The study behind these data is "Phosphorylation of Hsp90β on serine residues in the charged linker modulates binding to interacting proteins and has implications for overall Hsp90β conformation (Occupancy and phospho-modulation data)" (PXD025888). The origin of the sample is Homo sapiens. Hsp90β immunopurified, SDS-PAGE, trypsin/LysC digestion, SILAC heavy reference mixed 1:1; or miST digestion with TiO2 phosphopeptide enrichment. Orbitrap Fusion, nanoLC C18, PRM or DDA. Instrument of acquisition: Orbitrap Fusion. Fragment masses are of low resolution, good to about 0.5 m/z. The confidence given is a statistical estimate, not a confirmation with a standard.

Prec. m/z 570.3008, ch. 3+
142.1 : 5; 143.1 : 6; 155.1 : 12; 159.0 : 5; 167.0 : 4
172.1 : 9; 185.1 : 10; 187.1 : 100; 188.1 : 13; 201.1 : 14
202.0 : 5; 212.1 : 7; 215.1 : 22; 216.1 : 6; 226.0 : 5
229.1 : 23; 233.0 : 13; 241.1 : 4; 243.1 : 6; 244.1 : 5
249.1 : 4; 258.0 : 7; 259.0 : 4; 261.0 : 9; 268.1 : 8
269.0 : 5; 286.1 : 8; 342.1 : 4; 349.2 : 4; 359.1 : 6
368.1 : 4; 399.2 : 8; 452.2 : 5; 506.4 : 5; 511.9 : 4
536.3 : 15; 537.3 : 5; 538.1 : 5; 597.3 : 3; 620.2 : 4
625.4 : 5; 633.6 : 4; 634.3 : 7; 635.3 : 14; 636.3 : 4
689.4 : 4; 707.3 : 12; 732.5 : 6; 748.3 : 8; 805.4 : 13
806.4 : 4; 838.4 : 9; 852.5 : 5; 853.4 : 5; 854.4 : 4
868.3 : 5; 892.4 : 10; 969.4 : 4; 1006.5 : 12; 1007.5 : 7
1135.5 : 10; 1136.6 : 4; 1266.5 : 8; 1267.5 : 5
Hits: {"TIVEMENSGLVHMLK[+8.0142]": 0.99}
Modifications: a heavy SILAC label on K15
Calculated mass: 1707.8779 Da
Mass error: +1.6 ppm
Backbone bonds with an ion: 11 of 14
Protein: Cullin-3 (CUL3, Q13618)
Position in protein: 275-289
Organism: Homo sapiens
Order not shown by the fragments: T1-I2, V3-E4, G9-L10
Annotation:
  155.1 y1
  268.1 y2
  399.2 y3
  536.3 y4
  635.3 y5
  805.4 y7
  892.4 y8
  1006.5 y9
  1135.5 y10
  1266.5 y11
  215.1 b2
  689.4 y12-H2O++
  187.1 a2
  286.1 a3
  748.3 y13++ or y6
  537.3 y4 iso1
  636.3 y5 iso1
  806.4 y7 iso1
  1007.5 y9 iso1
  1136.6 y10 iso1
  1267.5 y11 iso1